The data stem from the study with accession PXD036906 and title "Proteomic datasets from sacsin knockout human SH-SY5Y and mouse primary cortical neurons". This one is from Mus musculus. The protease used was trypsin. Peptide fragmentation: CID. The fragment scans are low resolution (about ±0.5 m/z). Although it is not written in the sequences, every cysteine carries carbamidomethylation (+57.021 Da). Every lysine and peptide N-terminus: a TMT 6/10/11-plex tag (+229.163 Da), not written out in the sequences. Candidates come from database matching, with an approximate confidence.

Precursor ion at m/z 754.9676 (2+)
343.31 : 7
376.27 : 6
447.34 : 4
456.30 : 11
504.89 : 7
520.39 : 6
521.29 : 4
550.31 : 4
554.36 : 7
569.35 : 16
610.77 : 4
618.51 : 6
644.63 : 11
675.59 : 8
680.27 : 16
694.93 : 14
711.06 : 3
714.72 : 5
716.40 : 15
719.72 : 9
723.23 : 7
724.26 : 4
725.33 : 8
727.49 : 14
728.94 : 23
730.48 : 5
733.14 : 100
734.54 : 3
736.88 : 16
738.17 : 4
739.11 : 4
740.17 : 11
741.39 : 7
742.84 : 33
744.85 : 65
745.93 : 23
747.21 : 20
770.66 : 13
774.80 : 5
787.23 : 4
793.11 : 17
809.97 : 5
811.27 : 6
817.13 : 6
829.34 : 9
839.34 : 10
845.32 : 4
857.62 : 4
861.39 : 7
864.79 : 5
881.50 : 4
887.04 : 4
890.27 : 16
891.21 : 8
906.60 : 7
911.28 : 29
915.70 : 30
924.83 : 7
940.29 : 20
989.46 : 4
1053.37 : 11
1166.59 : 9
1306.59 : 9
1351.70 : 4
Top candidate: LLLFICGSK [0.99]
PTMs: only the fixed ones
Theoretical neutral mass: 1507.9202 Da
Intensity explained: 16%
Bond coverage: 7 of 8
Precursor neutral mass: 1507.921 Da
Stretches of unproven order: G7-S8
Peak annotations:
- 376.27: y(1)
- 520.39: y(3)
- 680.27: y(4)
- 940.29: y(6)
- 1053.37: y(7)
- 1166.59: y(8)
- 343.31: b(1)
- 456.30: b(2)
- 569.35: b(3)
- 716.40: b(4)
- 989.46: b(6)